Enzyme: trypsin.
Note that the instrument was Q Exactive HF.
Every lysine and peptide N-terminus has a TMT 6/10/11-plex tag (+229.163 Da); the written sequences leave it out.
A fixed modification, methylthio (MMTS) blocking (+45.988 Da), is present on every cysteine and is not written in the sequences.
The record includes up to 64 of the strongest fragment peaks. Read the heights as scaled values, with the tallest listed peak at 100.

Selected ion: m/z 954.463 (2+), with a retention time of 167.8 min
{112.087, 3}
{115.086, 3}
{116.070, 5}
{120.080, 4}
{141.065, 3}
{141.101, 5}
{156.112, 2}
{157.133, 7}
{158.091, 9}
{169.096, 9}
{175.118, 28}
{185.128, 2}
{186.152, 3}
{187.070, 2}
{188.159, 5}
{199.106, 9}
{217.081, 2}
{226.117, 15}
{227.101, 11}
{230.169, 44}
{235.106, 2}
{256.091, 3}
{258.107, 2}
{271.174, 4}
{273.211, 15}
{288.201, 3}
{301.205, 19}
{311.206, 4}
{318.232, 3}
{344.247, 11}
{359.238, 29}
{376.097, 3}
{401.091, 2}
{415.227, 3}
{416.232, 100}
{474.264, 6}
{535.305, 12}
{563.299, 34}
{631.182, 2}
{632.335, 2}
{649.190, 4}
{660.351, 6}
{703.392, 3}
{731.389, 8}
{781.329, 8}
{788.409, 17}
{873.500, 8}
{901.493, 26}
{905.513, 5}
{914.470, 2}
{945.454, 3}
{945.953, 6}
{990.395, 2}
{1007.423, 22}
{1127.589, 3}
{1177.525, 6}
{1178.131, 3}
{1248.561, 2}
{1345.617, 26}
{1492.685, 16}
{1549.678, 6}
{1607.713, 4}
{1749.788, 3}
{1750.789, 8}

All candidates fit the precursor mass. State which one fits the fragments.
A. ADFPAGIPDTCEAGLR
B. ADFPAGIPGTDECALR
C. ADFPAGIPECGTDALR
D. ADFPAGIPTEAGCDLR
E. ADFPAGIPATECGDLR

C

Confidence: 99%
Annotated peaks: 175.118 (y1), 288.201 (y2), 359.238 (y3), 474.264 (y4), 632.335 (y6), 781.329 (y7), 1007.423 (y9), 1177.525 (y11), 1248.561 (y12), 1345.617 (y13), 1492.685 (y14), 1607.713 (y15), 301.205 (b1), 416.232 (b2), 563.299 (b3), 660.351 (b4), 731.389 (b5), 788.409 (b6), 901.493 (b7), 1127.589 (b9), 1549.678 (b13), 158.091 (y1-NH3), 271.174 (y2-NH3), 990.395 (y9-NH3), 273.211 (a1), 535.305 (a3), 703.392 (a5), 873.500 (a7), 945.454 (precursor-H2O 2+), 945.953 (precursor-NH3 2+), 141.101 (internal-PA-CO), 157.133 (internal-AL-CO), 169.096 (internal-PA), 185.128 (internal-AL), 187.070 (internal-DA), 199.106 (internal-PE-CO), 217.081 (internal-TD), 226.117 (internal-PAG), 227.101 (internal-PE), 376.097 (internal-PEC), 649.190 (internal-PECGTD), 112.087 (imm. R-NH3), 120.080 (imm. F), 230.169 (cleaved tag)